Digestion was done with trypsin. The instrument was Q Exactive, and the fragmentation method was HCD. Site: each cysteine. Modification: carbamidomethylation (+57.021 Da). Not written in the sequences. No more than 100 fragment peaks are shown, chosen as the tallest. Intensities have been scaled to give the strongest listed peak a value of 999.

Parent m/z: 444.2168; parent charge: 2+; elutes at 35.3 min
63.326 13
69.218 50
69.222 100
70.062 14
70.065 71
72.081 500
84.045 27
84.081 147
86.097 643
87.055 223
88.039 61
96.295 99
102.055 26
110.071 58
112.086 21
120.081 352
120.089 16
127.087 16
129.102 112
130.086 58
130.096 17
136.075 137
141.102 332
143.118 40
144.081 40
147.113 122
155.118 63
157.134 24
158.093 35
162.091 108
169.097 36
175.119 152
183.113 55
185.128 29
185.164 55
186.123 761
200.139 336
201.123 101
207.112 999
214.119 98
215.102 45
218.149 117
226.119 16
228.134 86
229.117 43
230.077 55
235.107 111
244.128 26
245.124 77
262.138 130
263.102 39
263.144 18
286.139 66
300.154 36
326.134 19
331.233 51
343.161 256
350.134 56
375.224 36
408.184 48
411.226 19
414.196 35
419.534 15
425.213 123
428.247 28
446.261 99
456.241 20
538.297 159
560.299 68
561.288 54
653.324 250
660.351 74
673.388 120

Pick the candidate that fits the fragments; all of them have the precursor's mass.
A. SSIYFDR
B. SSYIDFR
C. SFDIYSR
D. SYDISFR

C.

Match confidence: fairly high
Interpreted peaks:
ion	m/z
a2	207.112
immonium L/I	86.097
immonium F	120.081
y5	653.324
y4	538.297
y1	175.119
immonium Y	136.075
y3	425.213
b2	235.107
y2-NH3	245.124
immonium D	88.039
b3	350.134
y3-NH3	408.184
y1-NH3	158.093
immonium R-NH3	112.086
Probably co-isolated: NIVDAIDK, 2+, precursor 444.24. Ions: y1 147.113, b2 228.134, y2 262.138, y3 375.224, y4 446.261, y5 561.288, y6 660.351